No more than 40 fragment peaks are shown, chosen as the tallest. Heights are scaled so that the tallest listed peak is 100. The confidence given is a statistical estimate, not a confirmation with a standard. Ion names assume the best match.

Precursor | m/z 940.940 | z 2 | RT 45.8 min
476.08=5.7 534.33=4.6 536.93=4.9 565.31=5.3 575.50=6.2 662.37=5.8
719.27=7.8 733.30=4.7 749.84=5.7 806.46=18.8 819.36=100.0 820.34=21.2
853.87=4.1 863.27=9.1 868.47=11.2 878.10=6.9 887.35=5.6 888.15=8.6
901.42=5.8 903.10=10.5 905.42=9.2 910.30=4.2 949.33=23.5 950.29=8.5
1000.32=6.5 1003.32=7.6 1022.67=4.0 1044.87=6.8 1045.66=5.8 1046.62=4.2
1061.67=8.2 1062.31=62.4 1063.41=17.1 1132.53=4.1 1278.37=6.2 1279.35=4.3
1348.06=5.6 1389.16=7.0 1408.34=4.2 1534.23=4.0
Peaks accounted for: y7 (819.36), y7 iso1 (820.34), b7 (878.10), b8 (949.33), b8 iso1 (950.29), y9 (1003.32), b9 (1062.31), b9 iso1 (1063.41)
Call: [Carbamidomethyl]-ISDTEFQALPM[Oxidation]DLDGR
Chance of being right: 0.35
Measured neutral mass: 1879.865 Da

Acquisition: Species sampled: Mus musculus. Sample conditions: material: heart ventricle lysate. Protease for the digest: trypsin. For these measurements the instrument was LTQ Orbitrap Discovery and fragmentation was done by CID. The fragment scans are low resolution (about ±0.5 m/z).